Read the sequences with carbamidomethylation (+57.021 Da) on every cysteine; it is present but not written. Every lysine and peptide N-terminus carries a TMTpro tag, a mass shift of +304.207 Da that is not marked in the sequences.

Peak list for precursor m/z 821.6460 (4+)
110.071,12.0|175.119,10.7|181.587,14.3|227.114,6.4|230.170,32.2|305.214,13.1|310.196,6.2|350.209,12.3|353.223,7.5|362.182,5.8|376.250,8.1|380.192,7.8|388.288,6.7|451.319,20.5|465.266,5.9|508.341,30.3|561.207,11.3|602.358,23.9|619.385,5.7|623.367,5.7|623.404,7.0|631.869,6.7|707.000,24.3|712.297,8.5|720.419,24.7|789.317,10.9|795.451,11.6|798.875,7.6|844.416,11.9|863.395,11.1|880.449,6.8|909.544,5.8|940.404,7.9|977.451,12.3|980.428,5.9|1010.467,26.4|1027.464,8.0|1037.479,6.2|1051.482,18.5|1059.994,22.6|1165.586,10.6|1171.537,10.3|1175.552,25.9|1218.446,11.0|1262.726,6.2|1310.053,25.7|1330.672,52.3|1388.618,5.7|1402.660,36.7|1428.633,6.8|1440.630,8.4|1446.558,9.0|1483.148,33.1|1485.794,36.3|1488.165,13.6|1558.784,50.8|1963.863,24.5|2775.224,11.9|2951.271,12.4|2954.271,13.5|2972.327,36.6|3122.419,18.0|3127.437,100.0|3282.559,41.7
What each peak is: 451.32 is y1, 508.34 is y2, 623.37 is y3, 720.42 is y4, 880.45 is y5, 1165.59 is y8, 798.88 is y11^2, 863.40 is y12^2, 977.45 is y14^2, 376.25 is b1, 619.39 is b3, 310.20 is b3^2, 1330.67 is b9, 1558.78 is b11, 844.42 is b12^2, 1059.99 is b15^2, 707.00 is b15^3, 1388.62 is b21^2, 602.36 is b3-NH3, 350.21 is b4-NH3^2, 909.54 is b6-NH3, 1051.48 is b15-NH3^2, 561.21 is int DECR, 712.30 is int PPICED, 305.21 is whole tag
Suggested sequence: ASRPPICEDIDECRDPSTCPDGK (firm, 99%)
PTMs: only the fixed ones; Error: -0.5 ppm; Intensity explained: 38%; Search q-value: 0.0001; Order not shown by the fragments: S2-R3, P4-D9, I10-D11, C13-D15, P16-T18

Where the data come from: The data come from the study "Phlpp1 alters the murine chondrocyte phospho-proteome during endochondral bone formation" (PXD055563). This sample is of Mus musculus origin. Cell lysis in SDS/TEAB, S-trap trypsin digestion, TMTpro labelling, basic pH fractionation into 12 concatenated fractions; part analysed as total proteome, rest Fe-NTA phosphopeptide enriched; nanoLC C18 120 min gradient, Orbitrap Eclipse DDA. Experimental condition: material: chondrocytes; extract: total protein (unenriched); fraction: 04. Digestion protease: trypsin.